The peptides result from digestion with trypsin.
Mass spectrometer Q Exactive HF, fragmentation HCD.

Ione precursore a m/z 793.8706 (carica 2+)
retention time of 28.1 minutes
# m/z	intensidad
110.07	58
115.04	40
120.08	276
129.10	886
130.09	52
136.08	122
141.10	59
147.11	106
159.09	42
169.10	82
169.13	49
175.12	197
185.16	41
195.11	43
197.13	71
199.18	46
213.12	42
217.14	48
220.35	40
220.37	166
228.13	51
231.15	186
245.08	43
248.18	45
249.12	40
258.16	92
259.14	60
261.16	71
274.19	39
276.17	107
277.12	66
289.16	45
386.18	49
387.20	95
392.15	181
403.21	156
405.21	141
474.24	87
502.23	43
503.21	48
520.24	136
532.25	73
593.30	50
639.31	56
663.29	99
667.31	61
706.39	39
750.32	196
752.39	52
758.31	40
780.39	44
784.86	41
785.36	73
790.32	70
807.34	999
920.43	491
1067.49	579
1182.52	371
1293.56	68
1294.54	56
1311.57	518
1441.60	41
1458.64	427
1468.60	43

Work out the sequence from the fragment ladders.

Given a precursor m/z of 793.8706 and a charge of 2+, the neutral mass equals 1585.727 Da.

Reading from the C-terminal end, the y series starts at water plus a proton (19.018):
y1 175.12: +156.10 = R
y2 289.16: +114.04 = N
y3 403.21: +114.05 = N
y4 532.25: +129.04 = E
y5 663.29: +131.04 = M
y6 750.32: +87.03 = S
y7 807.34: +57.02 = G
y8 920.43: +113.09 = L/I
y9 1067.49: +147.06 = F
y10 1182.52: +115.03 = D
y11 1311.57: +129.05 = E
y12 1458.64: +147.07 = F
Gap from the last y ion to MH+: 128.09 = K

b ions in order from the N-terminus, measured from a proton (1.007):
b2 276.17: +275.16 = a gap (could be F + K, in either order)
b3 405.21: +129.04 = E
b4 520.24: +115.03 = D
b5 667.31: +147.07 = F
b6 780.39: +113.08 = L/I

The matching peptide is KFEDFLGSMENNR; 1585.719 Da is its calculated mass. Telling L from I takes more than these masses.

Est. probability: 99%
Fragment annotation: 175.12 is y1 | 289.16 is y2 | 403.21 is y3 | 532.25 is y4 | 663.29 is y5 | 750.32 is y6 | 807.34 is y7 | 920.43 is y8 | 1067.49 is y9 | 1182.52 is y10 | 1311.57 is y11 | 1458.64 is y12 | 276.17 is b2 | 405.21 is b3 | 520.24 is b4 | 667.31 is b5 | 780.39 is b6 | 386.18 is y3-NH3 | 790.32 is y7-NH3 | 1293.56 is y11-H2O | 1294.54 is y11-NH3 | 1441.60 is y12-NH3 | 258.16 is b2-H2O | 259.14 is b2-NH3 | 387.20 is b3-H2O | 502.23 is b4-H2O | 503.21 is b4-NH3 | 248.18 is a2 | 639.31 is a5 | 784.86 is precursor-H2O(2+) | 785.36 is precursor-NH3(2+) | 245.08 is int ED | 249.12 is int FE-CO | 277.12 is int FE | 392.15 is int FED | 120.08 is imm(F)